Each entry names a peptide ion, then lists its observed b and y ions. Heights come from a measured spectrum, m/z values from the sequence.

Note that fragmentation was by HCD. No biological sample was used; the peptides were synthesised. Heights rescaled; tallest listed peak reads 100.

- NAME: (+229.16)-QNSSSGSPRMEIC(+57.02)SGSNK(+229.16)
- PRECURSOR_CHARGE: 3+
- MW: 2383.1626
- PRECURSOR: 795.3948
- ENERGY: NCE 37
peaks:
• 1013.978 (100) (y17^2+)
• 877.421 (71) (b7)
• 881.435 (54) (y6)
• 358.229 (49) (b1)
• 790.389 (49) (b6)
• 695.833 (44) (b11^2+)
• 721.404 (41) (y5)
• 376.276 (32) (y1)
• 472.272 (27) (b2)
• 634.372 (27) (y4)
• 956.956 (27) (y16^2+)
• 754.382 (22) (y11^2+)
• 869.924 (22) (y14^2+)
• 994.519 (22) (y7)
• 490.319 (20) (y2)
• 565.791 (20) (b9^2+)
• 646.336 (20) (b4)
• 559.304 (17) (b3)
• 733.368 (17) (b5)
• 577.351 (15) (y3)
• 826.408 (15) (y13^2+)
• 1004.954 (15) (b17^2+)
• 913.440 (10) (y15^2+)
• 1123.562 (10) (y8)
END

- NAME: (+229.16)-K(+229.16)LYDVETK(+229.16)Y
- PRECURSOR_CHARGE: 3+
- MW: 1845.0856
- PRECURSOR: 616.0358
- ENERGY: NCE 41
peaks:
• 489.805 (100) (b4^2+)
• 978.602 (31) (b4)
• 640.387 (25) (y3)
• 539.339 (24) (y2)
• 868.498 (24) (y5)
• 294.218 (18) (b1^2+)
• 769.429 (18) (y4)
• 603.860 (16) (b6^2+)
• 587.428 (13) (b1)
• 350.760 (12) (b2^2+)
• 983.525 (12) (y6)
• 432.291 (10) (b3^2+)
• 1146.588 (8) (y7)
• 1206.714 (7) (b6)
• 1259.672 (7) (y8)
• 700.512 (6) (b2)
• 654.384 (5) (b7^2+)
• 1077.671 (5) (b5)
• 863.576 (3) (b3)
• 385.218 (2) (y4^2+)
• 1307.761 (2) (b7)
END

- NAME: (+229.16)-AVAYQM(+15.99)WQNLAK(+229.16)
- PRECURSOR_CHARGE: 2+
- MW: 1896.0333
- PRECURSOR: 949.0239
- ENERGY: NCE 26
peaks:
• 376.276 (100) (y1)
• 400.276 (88) (b2)
• 447.313 (75) (y2)
• 471.313 (75) (b3)
• 301.207 (62) (b1)
• 634.376 (62) (b4)
• 762.435 (62) (b5)
• 674.440 (50) (y4)
• 988.578 (50) (y6)
• 802.498 (38) (y5)
• 560.397 (25) (y3)
• 909.470 (25) (b6)
• 1135.613 (25) (y7)
• 1263.672 (25) (y8)
• 1426.735 (25) (y9)
• 1497.772 (25) (y10)
• 1521.772 (25) (b11)
• 1095.549 (12) (b7)
• 1223.608 (12) (b8)
• 1450.735 (12) (b10)
END

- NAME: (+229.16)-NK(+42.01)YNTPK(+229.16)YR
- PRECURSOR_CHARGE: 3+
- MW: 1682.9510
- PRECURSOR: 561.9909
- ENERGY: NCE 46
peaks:
• 514.319 (100) (b2)
• 175.119 (61) (y1)
• 344.213 (44) (b1)
• 677.382 (34) (b3)
• 791.425 (33) (b4)
• 396.750 (20) (y4^2+)
• 792.493 (20) (y4)
• 338.182 (14) (y2)
• 257.663 (13) (b2^2+)
• 1007.584 (10) (y6)
• 1170.647 (9) (y7)
• 670.880 (8) (y8^2+)
• 892.473 (8) (b5)
• 585.827 (5) (y7^2+)
• 504.295 (4) (y6^2+)
END

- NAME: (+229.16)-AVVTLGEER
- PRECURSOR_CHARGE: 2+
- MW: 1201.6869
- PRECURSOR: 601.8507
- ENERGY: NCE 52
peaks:
• 301.207 (100) (b1)
• 400.276 (82) (b2)
• 175.119 (81) (y1)
• 499.344 (43) (b3)
• 304.162 (40) (y2)
• 600.392 (24) (b4)
• 490.226 (6) (y4)
• 603.310 (4) (y5)
• 704.357 (3) (y6)
• 770.497 (3) (b6)
• 433.204 (2) (y3)
• 713.476 (2) (b5)
• 803.426 (2) (y7)
END

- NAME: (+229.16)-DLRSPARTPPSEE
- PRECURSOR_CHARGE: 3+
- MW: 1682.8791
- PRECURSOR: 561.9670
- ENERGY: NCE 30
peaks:
• 670.352 (100) (y12^2+)
• 345.197 (86) (b1)
• 307.695 (14) (b3^2+)
• 558.241 (14) (y5)
END

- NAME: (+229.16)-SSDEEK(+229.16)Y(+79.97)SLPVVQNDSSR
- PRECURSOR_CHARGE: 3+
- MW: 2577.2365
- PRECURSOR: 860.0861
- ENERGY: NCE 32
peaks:
• 789.379 (100) (b9^2+)
• 1001.501 (78) (y9)
• 349.183 (62) (y3)
• 519.261 (51) (b3)
• 887.439 (39) (b11^2+)
• 732.837 (32) (b8^2+)
• 1115.538 (25) (b15^2+)
• 805.380 (22) (y7)
• 936.973 (22) (b12^2+)
• 175.119 (20) (y1)
• 901.456 (17) (y13^2+)
• 1202.570 (17) (b17^2+)
• 706.311 (16) (y6)
• 1030.499 (16) (y15^2+)
• 567.806 (15) (b6^2+)
• 689.321 (15) (b7^2+)
• 648.304 (13) (b4)
• 578.253 (11) (y5)
• 777.346 (10) (b5)
• 317.202 (9) (b1)
• 501.254 (9) (y9^2+)
• 1001.003 (8) (b13^2+)
• 1201.617 (8) (y11)
• 904.448 (7) (y8)
• 1114.585 (7) (y10)
• 837.905 (6) (b10^2+)
• 464.210 (5) (y4)
• 965.977 (5) (y14^2+)
• 262.151 (4) (y2)
• 1577.750 (4) (b9)
• 404.234 (3) (b2)
• 1088.012 (3) (y16^2+)
• 1131.528 (3) (y17^2+)
END

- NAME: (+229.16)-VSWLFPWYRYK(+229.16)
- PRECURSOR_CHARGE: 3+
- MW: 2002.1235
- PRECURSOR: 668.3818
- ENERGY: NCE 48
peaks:
• 416.271 (100) (b2)
• 602.350 (89) (b3)
• 376.276 (65) (y1)
• 329.239 (63) (b1)
• 715.434 (59) (b4)
• 539.339 (48) (y2)
• 862.502 (17) (b5)
• 1141.636 (15) (y6)
• 571.321 (8) (y6^2+)
• 701.398 (4) (y8^2+)
• 644.856 (3) (y7^2+)
• 858.503 (3) (y4)
• 1288.704 (3) (y7)
END